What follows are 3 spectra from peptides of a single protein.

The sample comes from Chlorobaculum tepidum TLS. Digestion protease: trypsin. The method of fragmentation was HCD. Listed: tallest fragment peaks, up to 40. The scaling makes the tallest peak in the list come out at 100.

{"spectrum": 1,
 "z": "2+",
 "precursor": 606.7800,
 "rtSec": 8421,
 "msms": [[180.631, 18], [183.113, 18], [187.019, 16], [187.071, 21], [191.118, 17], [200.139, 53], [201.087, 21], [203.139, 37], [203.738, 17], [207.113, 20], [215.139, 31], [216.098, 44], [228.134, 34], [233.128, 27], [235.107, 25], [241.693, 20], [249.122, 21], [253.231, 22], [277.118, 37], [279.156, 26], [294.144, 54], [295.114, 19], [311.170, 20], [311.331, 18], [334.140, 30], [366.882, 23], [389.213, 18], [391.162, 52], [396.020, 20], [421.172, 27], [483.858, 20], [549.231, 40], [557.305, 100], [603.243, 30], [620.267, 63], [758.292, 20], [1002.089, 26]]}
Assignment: ADFSQAFENLA
Est. probability: 99%
Could also be: -
Assigned peaks:
187.071: b2
203.139: y2
334.140: b3
391.162: internal FEN
421.172: b4
549.231: b5
603.243: b6-17
620.267: b6

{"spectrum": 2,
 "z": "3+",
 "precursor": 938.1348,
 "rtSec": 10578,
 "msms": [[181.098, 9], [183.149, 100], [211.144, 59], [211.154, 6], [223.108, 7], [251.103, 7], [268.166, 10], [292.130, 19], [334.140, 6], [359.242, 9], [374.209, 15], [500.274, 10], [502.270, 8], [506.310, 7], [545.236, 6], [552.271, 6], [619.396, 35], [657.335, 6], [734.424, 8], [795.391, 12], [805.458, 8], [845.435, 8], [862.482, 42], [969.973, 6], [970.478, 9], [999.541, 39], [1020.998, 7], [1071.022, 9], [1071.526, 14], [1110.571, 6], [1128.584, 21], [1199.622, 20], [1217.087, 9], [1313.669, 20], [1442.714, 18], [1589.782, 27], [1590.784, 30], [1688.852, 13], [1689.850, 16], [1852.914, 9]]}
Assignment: AVPIYQTTSYVFENAEHGADLFALR
Est. probability: 99%
Could also be: -
Assigned peaks:
183.149: internal PI-28
211.144: internal PI
223.108: internal SY-28
251.103: internal SY
268.166: b3
292.130: internal YQ
359.242: y3
374.209: internal PIY
500.274: y9^2
502.270: internal PIYQ
506.310: y4
619.396: y5
657.335: y12^2
734.424: y6
795.391: y14^2
805.458: y7
862.482: y8
969.973: y17^2
970.478: y17^2 13C
999.541: y9
1071.022: y19^2
1071.526: y19^2 13C
1110.571: y10-18
1128.584: y10
1199.622: y11
1313.669: y12
1442.714: y13
1589.782: y14
1590.784: y14 13C
1688.852: y15
1689.850: y15 13C

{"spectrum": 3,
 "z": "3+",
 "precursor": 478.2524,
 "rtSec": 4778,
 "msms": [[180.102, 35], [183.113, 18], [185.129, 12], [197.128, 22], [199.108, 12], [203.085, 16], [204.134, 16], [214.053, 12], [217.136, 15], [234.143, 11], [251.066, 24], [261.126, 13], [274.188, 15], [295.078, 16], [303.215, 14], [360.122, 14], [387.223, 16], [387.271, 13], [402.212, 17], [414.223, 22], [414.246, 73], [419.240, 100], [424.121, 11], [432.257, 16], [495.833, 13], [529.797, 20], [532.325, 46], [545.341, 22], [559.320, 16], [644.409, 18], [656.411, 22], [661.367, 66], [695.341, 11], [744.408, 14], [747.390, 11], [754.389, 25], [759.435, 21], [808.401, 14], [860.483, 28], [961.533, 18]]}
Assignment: LM(+15.99)NPTTDVLEKR
Est. probability: 99%
Could also be: -
Assigned peaks:
197.128: b2-64
261.126: b2
303.215: y2
414.246: y3-18
432.257: y3
529.797: y9^2
545.341: y4
644.409: y5
759.435: y6
860.483: y7
961.533: y8
Probable co-eluting peptide: M(+15.99)M(+15.99)EIPFR [z=2] - b2 295.078, y3 419.240, b3 424.121, y4 532.325, y5 661.367, y6 808.401

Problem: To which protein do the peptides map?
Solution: O-acetylhomoserine (Thiol)-lyase (cysD, Q8KES8).

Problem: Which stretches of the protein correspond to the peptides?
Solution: AVPIYQTTSYVFENAEHGADLFALR (28-52), LMNPTTDVLEKR (61-72), ADFSQAFENLA (419-429).

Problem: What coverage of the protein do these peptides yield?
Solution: 48 of its 429 residues (11%).